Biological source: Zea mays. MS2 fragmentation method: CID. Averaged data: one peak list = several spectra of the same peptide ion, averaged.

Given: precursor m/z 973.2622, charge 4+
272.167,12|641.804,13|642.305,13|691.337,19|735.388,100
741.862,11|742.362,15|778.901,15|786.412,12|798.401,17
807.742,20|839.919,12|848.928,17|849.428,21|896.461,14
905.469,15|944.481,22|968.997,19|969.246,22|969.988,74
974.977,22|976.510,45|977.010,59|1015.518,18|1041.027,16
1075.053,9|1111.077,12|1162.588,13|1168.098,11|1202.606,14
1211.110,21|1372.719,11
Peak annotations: 735.388: y13++ | 969.988: b17++ | 977.010: y18++ iso1 | 976.510: y18++ | 969.246: parent-NH3++++ iso1 | 944.481: y8 | 1211.110: b22++ | 849.428: b15++ iso1 | 807.742: b22+++ | 968.997: parent-NH3++++ | 691.337: b12++ | 1015.518: y9 | 848.928: b15++ | 798.401: b14++ | 1041.027: y19++ | 742.362: b13++ iso1 | 778.901: y14++ | 905.469: b16++ | 896.461: b16-H2O++ | 1202.606: b22-NH3++ | 642.305: b11++ iso1 | 641.804: b11++ | 1162.588: y10 | 839.919: b15-H2O++ | 272.167: y2 | 786.412: y6 | 1372.719: y12 | 741.862: b13++ | 1075.053: b19++
Candidate: KVTVQNLC(+57.02)SHDVTLTLEPLANSPPLFAGTYTLHPR
How sure: 90%
Other possibilities: none in contention
Modifications: carbamidomethylation on C8; Molecular formula: C174H277N47O52S; Bond coverage: 16 of 34; Order not fixed by the main ion series: K1-D11, P18-L19, A20-N21, P24-L25, G28-T29, Y30-H33, P34-R35